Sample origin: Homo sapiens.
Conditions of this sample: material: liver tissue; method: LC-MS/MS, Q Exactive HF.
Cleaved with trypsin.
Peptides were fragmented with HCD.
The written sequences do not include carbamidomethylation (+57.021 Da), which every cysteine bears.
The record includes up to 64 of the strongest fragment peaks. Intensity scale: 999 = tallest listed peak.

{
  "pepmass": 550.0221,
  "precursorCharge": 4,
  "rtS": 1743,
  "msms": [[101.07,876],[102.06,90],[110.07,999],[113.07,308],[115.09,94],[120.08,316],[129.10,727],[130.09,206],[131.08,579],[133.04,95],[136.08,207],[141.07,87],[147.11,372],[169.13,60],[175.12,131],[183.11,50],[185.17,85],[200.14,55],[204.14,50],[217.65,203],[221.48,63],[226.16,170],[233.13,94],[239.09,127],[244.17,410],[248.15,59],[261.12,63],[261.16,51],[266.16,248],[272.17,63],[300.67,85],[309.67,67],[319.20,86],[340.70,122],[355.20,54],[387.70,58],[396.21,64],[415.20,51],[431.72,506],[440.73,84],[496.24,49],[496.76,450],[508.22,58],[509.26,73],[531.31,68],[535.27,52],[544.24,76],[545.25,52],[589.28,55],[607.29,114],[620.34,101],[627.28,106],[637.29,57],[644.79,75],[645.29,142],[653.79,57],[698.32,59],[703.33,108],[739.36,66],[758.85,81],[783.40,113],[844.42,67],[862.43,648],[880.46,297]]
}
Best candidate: HKPVSNQVECHPYFTQPK selected as M+1
Reliability: 90%
Modifications: only the fixed ones
Formula: C98H146N28O28S
Explained intensity: 58%
Protein: Aldo-keto reductase family 1 member D1 (AKR1D1, P51857)
Species: Homo sapiens
Stretches of unproven order: H1-K2, P3-Q7, F14-Q16
Identified fragments:
ion	m/z
imm(Q)	101.07
imm(E)	102.06
imm(H)	110.07
imm(F)	120.08
y1-H2O	129.10
y1-NH3	130.09
imm(C(cam))	133.04
imm(Y)	136.08
y1	147.11
y2-H2O	226.16
PY-CO internal	233.13
y2	244.17
b2-H2O	248.15
PY internal	261.12
b2	266.16
y3-NH3	355.20
b7-NH3^2	387.70
b7^2	396.21
y7^2	440.73
y8^2	509.26
b5-H2O	531.31
HPYF internal	545.25
y9^2	589.28
y5	620.34
y10-H2O^2	644.79
y10-NH3^2	645.29
y10^2	653.79
y11^2	703.33
y12-NH3^2	758.85
y6	783.40
y7	880.46